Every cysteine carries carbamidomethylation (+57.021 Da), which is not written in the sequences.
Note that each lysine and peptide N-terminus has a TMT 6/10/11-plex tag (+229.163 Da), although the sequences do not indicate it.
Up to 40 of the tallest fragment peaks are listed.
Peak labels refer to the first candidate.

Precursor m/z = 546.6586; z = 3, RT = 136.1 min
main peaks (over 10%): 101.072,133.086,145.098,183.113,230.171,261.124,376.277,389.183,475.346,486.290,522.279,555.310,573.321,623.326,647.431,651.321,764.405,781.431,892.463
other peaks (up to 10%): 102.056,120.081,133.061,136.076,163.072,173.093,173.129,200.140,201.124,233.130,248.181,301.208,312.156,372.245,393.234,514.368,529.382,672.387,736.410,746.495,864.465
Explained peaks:
m/z 101.072: imm. Q
m/z 102.056: imm. E
m/z 136.076: imm. Y
m/z 145.098: int TA-CO
m/z 173.093: int TA
m/z 173.129: int VT-CO
m/z 183.113: int VT-H2O
m/z 201.124: int VT
m/z 230.171: whole tag
m/z 376.277: y1
m/z 393.234: b1
m/z 475.346: y2
m/z 522.279: b2
m/z 623.326: a3
m/z 647.431: y4
m/z 651.321: b3
m/z 736.410: a4
m/z 746.495: y5
m/z 764.405: b4
m/z 864.465: a5
m/z 892.463: b5
Best match: YEELQVTAVK (0.99)
Modifications: only the fixed ones; Formula: C69[13C]8H126N14[15N]2O22; Theoretical neutral mass: 1636.9442 Da; Intensity explained: 73%; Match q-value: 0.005; Measured neutral mass: 1636.954 Da; Stretches of unproven order: T7-A8

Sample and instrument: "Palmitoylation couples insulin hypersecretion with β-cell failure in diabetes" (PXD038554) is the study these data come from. Sample organism: Mus musculus. The sample: material: pancreatic islets; extract: acyl-RAC palmitoylated protein enrichment. Digestion: trypsin. Analysis was carried out on Q Exactive HF.